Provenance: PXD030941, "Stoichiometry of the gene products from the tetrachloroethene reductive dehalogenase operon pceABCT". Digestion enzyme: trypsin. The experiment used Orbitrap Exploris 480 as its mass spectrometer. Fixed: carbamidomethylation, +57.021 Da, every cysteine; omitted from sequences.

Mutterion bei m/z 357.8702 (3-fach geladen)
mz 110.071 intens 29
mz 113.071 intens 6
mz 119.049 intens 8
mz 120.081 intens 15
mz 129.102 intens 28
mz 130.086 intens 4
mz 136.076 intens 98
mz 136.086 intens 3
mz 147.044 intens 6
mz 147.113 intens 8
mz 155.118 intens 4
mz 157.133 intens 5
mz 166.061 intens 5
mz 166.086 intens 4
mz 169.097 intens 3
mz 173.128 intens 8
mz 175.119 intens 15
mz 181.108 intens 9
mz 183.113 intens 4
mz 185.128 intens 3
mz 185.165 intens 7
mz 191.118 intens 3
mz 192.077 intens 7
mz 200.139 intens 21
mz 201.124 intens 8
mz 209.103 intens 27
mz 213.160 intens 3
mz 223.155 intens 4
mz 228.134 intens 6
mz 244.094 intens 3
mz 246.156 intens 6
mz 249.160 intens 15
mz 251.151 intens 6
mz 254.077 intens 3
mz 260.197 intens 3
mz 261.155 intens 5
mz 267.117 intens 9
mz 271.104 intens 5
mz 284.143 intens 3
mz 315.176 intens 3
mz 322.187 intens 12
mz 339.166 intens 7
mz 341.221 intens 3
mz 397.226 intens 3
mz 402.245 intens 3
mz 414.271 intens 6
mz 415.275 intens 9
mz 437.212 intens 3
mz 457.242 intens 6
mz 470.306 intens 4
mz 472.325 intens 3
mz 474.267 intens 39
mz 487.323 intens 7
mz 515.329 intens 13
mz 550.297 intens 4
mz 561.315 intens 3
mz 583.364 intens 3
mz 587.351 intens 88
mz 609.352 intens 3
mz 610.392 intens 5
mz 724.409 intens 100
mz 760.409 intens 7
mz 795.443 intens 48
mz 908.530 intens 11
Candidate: YIAHLDLAR (very strong)
Modified residues: none | Chemical formula: C49H78N14O13 | Theoretical neutral mass: 1070.5873 Da | Error: +1.4 ppm | Bonds covered: 7 of 8 | Precursor neutral mass: 1070.589 Da | Stretches of unproven order: D6-L7
Marked peaks: 110.071: H immonium, 136.076: Y immonium, 157.133: int IA-CO, 175.119: y1, 181.108: int AH-CO, 185.128: int IA, 209.103: int AH, 223.155: int HL-CO, 246.156: y2, 249.160: a2, 251.151: int HL, 322.187: int IAH, 437.212: int AHLD, 457.242: y4-NH3, 474.267: y4, 587.351: y5, 724.409: y6, 795.443: y7, 908.530: y8